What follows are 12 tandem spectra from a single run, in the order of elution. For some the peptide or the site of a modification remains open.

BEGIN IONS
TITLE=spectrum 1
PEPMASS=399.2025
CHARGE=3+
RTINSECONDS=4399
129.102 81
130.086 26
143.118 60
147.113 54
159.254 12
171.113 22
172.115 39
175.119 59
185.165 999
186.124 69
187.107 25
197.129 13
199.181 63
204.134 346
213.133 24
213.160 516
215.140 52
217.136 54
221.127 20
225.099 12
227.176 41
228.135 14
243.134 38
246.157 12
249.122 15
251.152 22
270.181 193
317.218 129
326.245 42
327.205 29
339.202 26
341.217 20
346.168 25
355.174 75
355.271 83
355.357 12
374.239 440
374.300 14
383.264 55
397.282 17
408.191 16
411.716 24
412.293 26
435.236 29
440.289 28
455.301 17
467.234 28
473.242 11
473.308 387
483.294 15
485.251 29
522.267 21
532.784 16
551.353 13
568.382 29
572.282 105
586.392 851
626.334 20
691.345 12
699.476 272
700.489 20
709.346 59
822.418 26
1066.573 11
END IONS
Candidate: MLELHSYFR
Confidence in the match: probable
Lower-ranked matches: none close
Calculated mass: 1194.5856 Da; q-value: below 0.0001; Observed mass: 1194.586 Da; Residues whose order the peaks leave open: L2-E3, Y7-F8
Fragment assignments: y1 175.119 | y3 485.251 | y4 572.282 | y5 709.346 | y5²⁺ 355.174 | y6 822.418 | y6²⁺ 411.716 | y8²⁺ 532.784 | y5-H2O²⁺ 346.168 | y7-H2O²⁺ 467.234 | a2 217.136
Likely co-fragmented peptide: VLLVGLGK (2+, m/z 399.78): y1 147.113 | y2 204.134 | b2 213.160 | y3 317.218 | b3 326.245 | y4 374.239 | y5 473.308 | y6 586.392 | y7 699.476

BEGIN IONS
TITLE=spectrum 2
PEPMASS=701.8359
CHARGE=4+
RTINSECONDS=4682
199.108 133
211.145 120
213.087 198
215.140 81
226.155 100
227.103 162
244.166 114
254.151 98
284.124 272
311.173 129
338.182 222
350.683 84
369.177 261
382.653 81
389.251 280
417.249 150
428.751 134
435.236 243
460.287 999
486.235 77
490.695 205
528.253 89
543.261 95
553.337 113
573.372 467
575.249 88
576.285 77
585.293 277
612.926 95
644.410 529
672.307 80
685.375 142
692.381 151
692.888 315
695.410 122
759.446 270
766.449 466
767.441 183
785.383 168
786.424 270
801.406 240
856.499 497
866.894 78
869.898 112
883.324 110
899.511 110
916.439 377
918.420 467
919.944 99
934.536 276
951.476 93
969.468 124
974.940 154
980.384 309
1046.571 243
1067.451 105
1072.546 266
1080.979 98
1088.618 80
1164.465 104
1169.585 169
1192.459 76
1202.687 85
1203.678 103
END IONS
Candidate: LPEGMKEPSPPMGHEDTDPDAIATIR
Confidence in the match: probable
Lower-ranked matches: none close
Calculated mass: 2803.3157 Da; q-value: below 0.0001; Observed mass: 2803.314 Da; Residues whose order the peaks leave open: L1-P2, E3-M5, K6-E7, P8-S9, P11-D16, T17-D18, T24-R26
Fragment assignments: y3 389.251 | y4 460.287 | y5 573.372 | y6 644.410 | y7 759.446 | y8 856.499 | y8²⁺ 428.751 | y10 1072.546 | y16²⁺ 869.898 | y17²⁺ 918.420 | b2 211.145 | b5 528.253 | b7 785.383 | b9 969.468 | b16²⁺ 866.894 | b18²⁺ 974.940 | b20²⁺ 1080.979 | y11-H2O 1169.585 | y11-H2O²⁺ 585.293 | b9-H2O 951.476 | int. PE-CO 199.108 | int. DP 213.087 | int. TI 215.140 | int. PE 227.103 | int. PEG 284.124 | int. PEGMK 543.261 | int. PEGMKE 672.307

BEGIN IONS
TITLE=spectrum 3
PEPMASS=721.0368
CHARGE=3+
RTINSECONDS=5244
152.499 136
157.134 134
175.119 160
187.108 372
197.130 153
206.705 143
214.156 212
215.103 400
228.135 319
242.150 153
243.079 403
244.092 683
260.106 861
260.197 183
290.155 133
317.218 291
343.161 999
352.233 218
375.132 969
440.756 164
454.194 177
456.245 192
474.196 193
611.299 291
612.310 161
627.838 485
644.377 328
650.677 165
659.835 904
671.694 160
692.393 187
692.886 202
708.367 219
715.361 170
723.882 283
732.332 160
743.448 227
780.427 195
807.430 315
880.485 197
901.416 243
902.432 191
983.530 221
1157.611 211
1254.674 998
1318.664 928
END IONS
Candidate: MQDVQLKPGGYHVM[+15.9949]LMGLK
Confidence in the match: likely
Lower-ranked matches: MQDVQLKPGGYHVMLM[+15.9949]GLK, unlikely
Observed mass: 2160.089 Da
Fragment assignments under the best match: y2 260.197 | y3 317.218 | y6 708.367 | y11²⁺ 611.299 | y12 1318.664 | y12²⁺ 659.835 | y13²⁺ 723.882 | y14²⁺ 780.427 | b2 260.106 | b3 375.132 | b4 474.196 | y6-CH4SO 644.377 | y7-CH4SO 743.448 | y11-CH4SO 1157.611 | y12-CH4SO²⁺ 627.838 | b2-NH3 243.079 | parent-NH3³⁺ 715.361 | int. QDV 343.161 | int. DVQL 456.245

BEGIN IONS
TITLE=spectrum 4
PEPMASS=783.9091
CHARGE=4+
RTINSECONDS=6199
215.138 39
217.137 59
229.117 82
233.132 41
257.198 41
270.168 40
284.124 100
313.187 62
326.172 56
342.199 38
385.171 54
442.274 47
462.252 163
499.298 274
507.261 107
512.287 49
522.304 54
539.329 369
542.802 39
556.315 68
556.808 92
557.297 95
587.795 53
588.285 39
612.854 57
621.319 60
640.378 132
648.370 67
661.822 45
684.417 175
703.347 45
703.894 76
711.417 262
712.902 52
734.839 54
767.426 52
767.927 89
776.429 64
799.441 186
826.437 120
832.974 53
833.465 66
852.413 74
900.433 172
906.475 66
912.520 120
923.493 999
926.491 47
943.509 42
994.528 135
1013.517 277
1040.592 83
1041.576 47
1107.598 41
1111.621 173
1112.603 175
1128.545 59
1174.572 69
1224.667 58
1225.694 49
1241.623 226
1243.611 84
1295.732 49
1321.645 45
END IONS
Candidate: KKPVEFGSADDFM[+15.9949]LQQAIAQLDGKPVQR
Confidence in the match: probable
Lower-ranked matches: none close
Calculated mass: 3131.6074 Da; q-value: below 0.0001; Observed mass: 3131.607 Da; Residues whose order the peaks leave open: P3-D11, G23-K24, P25-R28
Fragment assignments: y4 499.298 | y6 684.417 | y7 799.441 | y8 912.520 | y9 1040.592 | y10 1111.621 | y10²⁺ 556.315 | y11²⁺ 612.854 | y12 1295.732 | y12²⁺ 648.370 | y14²⁺ 776.429 | y15²⁺ 832.974 | b2 257.198 | b11 1174.572 | b11²⁺ 587.795 | b12 1321.645 | b13²⁺ 734.839 | y9-NH3²⁺ 512.287 | y13-NH3²⁺ 703.894 | y14-H2O²⁺ 767.426 | y14-NH3²⁺ 767.927 | b6-H2O 711.417 | int. QAI 313.187 | int. PVE 326.172

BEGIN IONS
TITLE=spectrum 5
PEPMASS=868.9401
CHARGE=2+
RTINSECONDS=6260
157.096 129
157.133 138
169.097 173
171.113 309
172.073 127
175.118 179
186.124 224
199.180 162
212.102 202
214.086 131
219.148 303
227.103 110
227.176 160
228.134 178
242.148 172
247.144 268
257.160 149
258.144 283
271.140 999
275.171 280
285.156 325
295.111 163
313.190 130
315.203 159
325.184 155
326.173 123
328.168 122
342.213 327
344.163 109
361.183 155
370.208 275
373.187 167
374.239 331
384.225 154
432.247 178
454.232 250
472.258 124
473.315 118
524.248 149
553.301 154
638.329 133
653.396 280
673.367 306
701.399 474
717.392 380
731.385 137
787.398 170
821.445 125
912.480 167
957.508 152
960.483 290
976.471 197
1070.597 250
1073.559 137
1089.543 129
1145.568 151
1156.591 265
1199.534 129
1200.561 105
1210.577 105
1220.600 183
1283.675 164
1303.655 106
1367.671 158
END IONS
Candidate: VGNVFM[+15.9949]IGSDPMVVQK
Confidence in the match: likely
Lower-ranked matches: VGNVFMIGSDPM[+15.9949]VVQK, unlikely
Observed mass: 1735.866 Da
Fragment assignments under the best match: y2 275.171 | y3 374.239 | y6 701.399 | y9 960.483 | y10 1073.559 | y11 1220.600 | y12 1367.671 | b2 157.096 | b3 271.140 | b4 370.208 | y2-H2O 257.160 | y2-NH3 258.144 | a4 342.213 | int. PMV 328.168
Likely co-fragmented peptide: AVAFM[+15.9949]M[+15.9949]DDALLYGER (2+, m/z 867.39): b2 171.113 | y1 175.118 | b3 242.148 | y3 361.183 | y4 524.248 | y7 821.445

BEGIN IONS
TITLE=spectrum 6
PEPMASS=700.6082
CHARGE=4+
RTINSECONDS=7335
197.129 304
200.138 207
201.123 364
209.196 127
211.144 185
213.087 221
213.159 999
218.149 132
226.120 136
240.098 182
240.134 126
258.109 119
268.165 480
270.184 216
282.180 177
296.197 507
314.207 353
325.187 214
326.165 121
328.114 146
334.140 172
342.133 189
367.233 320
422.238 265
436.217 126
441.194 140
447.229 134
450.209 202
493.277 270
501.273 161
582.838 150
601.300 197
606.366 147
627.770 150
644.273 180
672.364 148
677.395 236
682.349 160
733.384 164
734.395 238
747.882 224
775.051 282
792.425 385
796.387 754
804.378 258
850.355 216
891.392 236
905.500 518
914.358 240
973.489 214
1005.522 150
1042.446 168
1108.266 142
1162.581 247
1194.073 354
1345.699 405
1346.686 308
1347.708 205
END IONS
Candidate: IVTVPSGHAM[+15.9949]MGEKPDEVLDALAGFAK
Confidence in the match: possible
Lower-ranked matches: IVTVPSGHAMM[+15.9949]GEKPDEVLDALAGFAK, possible
Observed mass: 2798.404 Da
Fragment assignments under the best match: y2 218.149 | y4 422.238 | y5 493.277 | y6 606.366 | y7 677.395 | y8 792.425 | y9 905.500 | y13 1345.699 | y23²⁺ 1194.073 | y23³⁺ 796.387 | b2 213.159 | b3 314.207 | y2-H2O 200.138 | y2-NH3 201.123 | b3-H2O 296.197 | int. PSGHA 450.209

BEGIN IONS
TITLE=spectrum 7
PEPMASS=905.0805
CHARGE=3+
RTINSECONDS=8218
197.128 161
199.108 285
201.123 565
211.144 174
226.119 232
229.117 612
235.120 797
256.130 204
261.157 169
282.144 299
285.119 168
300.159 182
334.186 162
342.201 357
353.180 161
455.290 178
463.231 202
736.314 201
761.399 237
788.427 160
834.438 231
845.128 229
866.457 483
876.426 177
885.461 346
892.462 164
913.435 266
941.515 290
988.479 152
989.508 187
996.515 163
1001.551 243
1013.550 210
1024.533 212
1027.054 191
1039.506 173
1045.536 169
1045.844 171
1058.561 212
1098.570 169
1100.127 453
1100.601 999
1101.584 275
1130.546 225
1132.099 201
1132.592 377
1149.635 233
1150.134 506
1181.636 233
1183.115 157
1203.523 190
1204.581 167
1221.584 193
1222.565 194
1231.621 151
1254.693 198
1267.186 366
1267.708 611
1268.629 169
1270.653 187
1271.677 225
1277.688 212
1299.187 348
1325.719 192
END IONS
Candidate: EWM[+15.9949]DQQGLDM[+15.9949]LLGGTNSATGLAMNK
Confidence in the match: possible
Lower-ranked matches: none close
Observed mass: 2712.220 Da
Fragment assignments: y2 261.157 | y4 463.231 | y9 892.462 | y13 1221.584 | y10-H2O 988.479 | y13-NH3 1204.581

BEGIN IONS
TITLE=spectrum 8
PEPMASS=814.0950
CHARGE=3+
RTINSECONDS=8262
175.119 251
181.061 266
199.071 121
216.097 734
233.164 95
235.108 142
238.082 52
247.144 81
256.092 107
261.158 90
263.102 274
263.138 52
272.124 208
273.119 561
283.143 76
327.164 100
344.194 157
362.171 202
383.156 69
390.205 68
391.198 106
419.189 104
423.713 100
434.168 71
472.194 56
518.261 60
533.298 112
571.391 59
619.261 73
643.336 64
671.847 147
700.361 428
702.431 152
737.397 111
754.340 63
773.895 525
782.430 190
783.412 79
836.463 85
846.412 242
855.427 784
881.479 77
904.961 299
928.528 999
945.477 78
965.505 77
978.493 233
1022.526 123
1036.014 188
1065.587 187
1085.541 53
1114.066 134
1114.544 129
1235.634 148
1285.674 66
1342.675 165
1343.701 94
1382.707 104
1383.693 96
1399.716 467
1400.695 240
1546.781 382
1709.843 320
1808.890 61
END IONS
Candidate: [-17.0265]-QRAEAVVVEGVGGFIVPLDM[+15.9949]GAAR
Confidence in the match: probable
Lower-ranked matches: none close
Calculated mass: 2439.2580 Da; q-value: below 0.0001; Observed mass: 2439.263 Da; Residues whose order the peaks leave open: Q1-V7, V11-G13, P17-A23
Fragment assignments: y1 175.119 | y8 846.412 | y8²⁺ 423.713 | y9 945.477 | b7 737.397 | b8 836.463 | b9 965.505 | b10 1022.526 | b13 1235.634 | b14 1382.707 | y9-CH4SO 881.479

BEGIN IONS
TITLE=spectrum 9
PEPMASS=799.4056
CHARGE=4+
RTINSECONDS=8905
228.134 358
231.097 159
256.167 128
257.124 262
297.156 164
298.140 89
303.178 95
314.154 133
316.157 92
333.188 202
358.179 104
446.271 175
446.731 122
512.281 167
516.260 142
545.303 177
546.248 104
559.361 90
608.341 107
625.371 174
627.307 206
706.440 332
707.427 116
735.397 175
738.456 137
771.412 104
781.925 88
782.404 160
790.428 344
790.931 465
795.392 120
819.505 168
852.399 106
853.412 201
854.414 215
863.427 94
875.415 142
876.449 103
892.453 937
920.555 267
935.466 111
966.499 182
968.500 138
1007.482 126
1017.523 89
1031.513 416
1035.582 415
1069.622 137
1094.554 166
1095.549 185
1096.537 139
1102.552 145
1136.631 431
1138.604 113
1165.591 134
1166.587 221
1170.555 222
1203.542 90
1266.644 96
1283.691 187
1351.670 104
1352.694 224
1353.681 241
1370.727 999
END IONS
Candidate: AGQIAALIVEPLVQGAAGM[+15.9949]AM[+15.9949]YDPSYLEGAR
Confidence in the match: probable
Lower-ranked matches: none close
Calculated mass: 3193.5788 Da; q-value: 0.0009; Observed mass: 3193.593 Da; Residues whose order the peaks leave open: A1-Q3, I4-A6, V9-M21, S25-Y26, L27-E28, G29-R31
Fragment assignments: y3 303.178 | y5 545.303 | y7 795.392 | y8 892.453 | y8²⁺ 446.731 | y9 1007.482 | y10 1170.555 | b3 257.124 | b6 512.281 | b7 625.371 | b8 738.456 | y8-NH3 875.415 | b7-NH3 608.341 | b9-H2O 819.505 | int. IAA 256.167
Likely co-fragmented peptide: QVSFTDTIFIIGTR (2+, m/z 799.43): b2 228.134 | y3 333.188 | y4 446.271 | y5 559.361 | y8 920.555 | y9 1035.582 | y10 1136.631 | y12 1370.727

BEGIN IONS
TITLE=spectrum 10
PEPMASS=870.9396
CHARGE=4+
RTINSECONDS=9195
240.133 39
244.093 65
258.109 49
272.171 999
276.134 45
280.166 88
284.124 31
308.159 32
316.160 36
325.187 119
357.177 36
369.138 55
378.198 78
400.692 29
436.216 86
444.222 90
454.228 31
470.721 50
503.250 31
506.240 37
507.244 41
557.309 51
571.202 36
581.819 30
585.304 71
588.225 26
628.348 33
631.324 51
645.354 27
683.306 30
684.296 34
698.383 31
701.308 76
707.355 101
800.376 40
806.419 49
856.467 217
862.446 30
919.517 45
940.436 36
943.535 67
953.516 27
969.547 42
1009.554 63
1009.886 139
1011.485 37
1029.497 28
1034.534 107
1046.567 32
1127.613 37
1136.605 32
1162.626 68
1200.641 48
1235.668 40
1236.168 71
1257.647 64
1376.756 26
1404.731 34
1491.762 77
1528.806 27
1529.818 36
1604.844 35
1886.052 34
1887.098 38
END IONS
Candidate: QEQSDIVASAYGIQDLSFGPEYLIPKPFDPR
Confidence in the match: probable
Lower-ranked matches: none close
Calculated mass: 3479.7249 Da; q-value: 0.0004; Observed mass: 3479.729 Da; Residues whose order the peaks leave open: Q1-E2, Q3-D5, A8-A10, Y11-F18, G19-L23, P25-K26, P27-D29, P30-R31
Fragment assignments: y2 272.171 | y5 631.324 | y5²⁺ 316.160 | y7 856.467 | y8 969.547 | y13 1528.806 | b2 258.109 | b5 588.225 | b6 701.308 | b7 800.376 | b10 1029.497 | y20-NH3²⁺ 1136.605 | b3-NH3 369.138 | b5-NH3 571.202 | b6-H2O 683.306 | b9-H2O 940.436 | b10-H2O 1011.485 | int. QD 244.093 | int. GPE 284.124 | int. IQD 357.177 | int. PEYL 503.250 | int. PKPFD 585.304 | y13 isotope 1529.818

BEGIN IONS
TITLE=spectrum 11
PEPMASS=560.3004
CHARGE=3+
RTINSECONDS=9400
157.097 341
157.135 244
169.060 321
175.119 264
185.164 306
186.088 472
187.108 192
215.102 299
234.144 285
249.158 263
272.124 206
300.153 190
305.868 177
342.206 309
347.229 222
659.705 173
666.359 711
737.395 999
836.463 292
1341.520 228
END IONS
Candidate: GVDVILDMVAGSYLAR
Confidence in the match: probable
Lower-ranked matches: none close
Calculated mass: 1677.8760 Da; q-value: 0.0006; Observed mass: 1677.879 Da; Residues whose order the peaks leave open: G1-V2, V4-M8, G11-A15
Fragment assignments: y1 175.119 | y6 666.359 | y7 737.395 | y8 836.463 | b2 157.097 | b3 272.124 | int. VD-CO 187.108 | int. VD 215.102

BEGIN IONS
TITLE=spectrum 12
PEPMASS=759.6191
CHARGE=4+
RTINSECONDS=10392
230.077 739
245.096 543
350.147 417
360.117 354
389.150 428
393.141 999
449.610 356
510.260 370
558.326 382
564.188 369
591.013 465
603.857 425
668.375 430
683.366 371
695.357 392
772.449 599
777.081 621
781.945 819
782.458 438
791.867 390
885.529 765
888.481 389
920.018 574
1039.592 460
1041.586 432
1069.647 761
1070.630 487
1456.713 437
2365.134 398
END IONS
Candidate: NDYWM[+15.9949]PMDQYIGGIEHAILHLLYAR
Confidence in the match: possible
Lower-ranked matches: NDYWMPM[+15.9949]DQYIGGIEHAILHLLYAR, possible
Observed mass: 3034.447 Da
Fragment assignments under the best match: y6 772.449 | y7 885.529 | y9 1069.647 | y10²⁺ 603.857 | y11²⁺ 668.375 | y14²⁺ 781.945 | y16²⁺ 920.018 | b2 230.077 | b3 393.141 | int. M[+15.9949]P 245.096 | int. YW 350.147

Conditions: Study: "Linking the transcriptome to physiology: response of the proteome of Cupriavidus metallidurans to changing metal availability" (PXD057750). The origin of the sample is Cupriavidus metallidurans CH34. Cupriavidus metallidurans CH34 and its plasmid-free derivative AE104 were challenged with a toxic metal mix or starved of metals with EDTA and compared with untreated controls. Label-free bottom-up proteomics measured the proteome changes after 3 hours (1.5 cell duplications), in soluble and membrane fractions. The sample: medium: Tris-buffered mineral salt medium with sodium gluconate. Proteins were proteolysed with trypsin. The instrument was Orbitrap Exploris 480, and the fragmentation method was HCD.